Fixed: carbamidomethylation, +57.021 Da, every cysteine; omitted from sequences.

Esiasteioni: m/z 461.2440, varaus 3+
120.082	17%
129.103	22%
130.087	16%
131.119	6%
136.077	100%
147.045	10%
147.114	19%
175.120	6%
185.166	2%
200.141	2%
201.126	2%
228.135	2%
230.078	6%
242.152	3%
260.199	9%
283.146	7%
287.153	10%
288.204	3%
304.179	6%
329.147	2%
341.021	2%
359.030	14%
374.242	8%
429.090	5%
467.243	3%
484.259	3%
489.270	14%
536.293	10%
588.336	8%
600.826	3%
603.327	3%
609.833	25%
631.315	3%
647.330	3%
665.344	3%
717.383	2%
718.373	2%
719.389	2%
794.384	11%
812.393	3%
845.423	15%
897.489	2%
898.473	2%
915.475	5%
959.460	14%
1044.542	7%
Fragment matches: 147.114 y(1)+, 260.199 y(2)+, 374.242 y(3)+, 489.270 y(4)+, 588.336 y(5)+, 717.383 y(6)+, 915.475 y(8)+, 536.293 y(9)++, 609.833 y(10)++, 467.243 b(3)+, 665.344 b(5)+, 794.384 b(6)+, 129.103 y(1)-H2O+, 130.087 y(1)-NH3+, 600.826 y(10)-H2O++, 647.330 b(5)-H2O+, 283.146 a(2)+, 200.141 internal NL-CO, 228.135 internal NL, 230.078 internal DN, 304.179 internal FR, 329.147 internal VDN, 120.082 imm. F, 136.077 imm. Y
Proposed peptides: {"YFRPTEVDNLK": 0.99}
Theoretical neutral mass: 1380.7038 Da
Precursor neutral mass: 1380.710 Da
Order taken from the database: P4-T5

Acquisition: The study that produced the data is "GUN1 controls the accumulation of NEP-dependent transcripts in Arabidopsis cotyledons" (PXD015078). The specimen is from Arabidopsis thaliana. The sample: strain: Col-0; genotype: wild type; material: seedlings (cotyledons); treatment: lincomycin; time: 6 days after sowing; extract: soluble protein fraction. Proteolysis was carried out with trypsin. Instrument | Q Exactive.